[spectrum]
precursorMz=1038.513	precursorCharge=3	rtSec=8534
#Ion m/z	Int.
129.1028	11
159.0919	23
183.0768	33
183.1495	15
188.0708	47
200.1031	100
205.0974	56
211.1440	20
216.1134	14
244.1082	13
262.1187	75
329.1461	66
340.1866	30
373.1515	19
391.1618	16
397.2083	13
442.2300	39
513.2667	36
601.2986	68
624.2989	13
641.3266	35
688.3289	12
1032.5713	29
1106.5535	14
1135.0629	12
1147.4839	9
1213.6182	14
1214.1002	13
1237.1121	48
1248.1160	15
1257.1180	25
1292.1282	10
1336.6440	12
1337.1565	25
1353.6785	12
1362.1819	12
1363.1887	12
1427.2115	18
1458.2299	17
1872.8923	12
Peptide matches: {"AQELAQPGDLC[Carbamidomethyl]KKPFVALGSGEESPLEGW": 0.90}
PTMs: carbamidomethylation on C11 | Share of listed intensity explained: 80% | Bonds covered: 11 of 28 | Measured neutral mass: 3112.517 Da
Assigned peaks: [(205.0974, "y1 +W"), (262.1187, "y2 +G"), (391.1618, "y3 +E"), (601.2986, "y5 +PL"), (688.3289, "y6 +S"), (1147.4839, "y11"), (1237.1121, "y23(2+)"), (1336.6440, "y25(2+) +AQ"), (200.1031, "b2 +AQ"), (329.1461, "b3 +E"), (442.2300, "b4 +L"), (513.2667, "b5 +A"), (641.3266, "b6 +Q"), (1257.1180, "b24(2+)"), (1362.1819, "b26(2+) +PL"), (244.1082, "y2-H2O"), (373.1515, "y3-H2O"), (1292.1282, "y24-H2O(2+)"), (183.0768, "b2-NH3"), (624.2989, "b6-NH3"), (1248.1160, "b24-H2O(2+)"), (1353.6785, "b26-NH3(2+)"), (183.1495, "PL-CO internal"), (211.1440, "PL internal"), (340.1866, "PLE internal"), (397.2083, "PLEG internal"), (159.0919, "immonium W"), (1337.1565, "y25(2+) iso1")]

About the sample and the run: Origin (species): Homo sapiens. Recorded for this sample: strain: K562; material: cytoplasmic fraction; extract: total protein; method: nanoLC-MS/MS Q Exactive Plus, data-dependent. Fragmentation was done with HCD.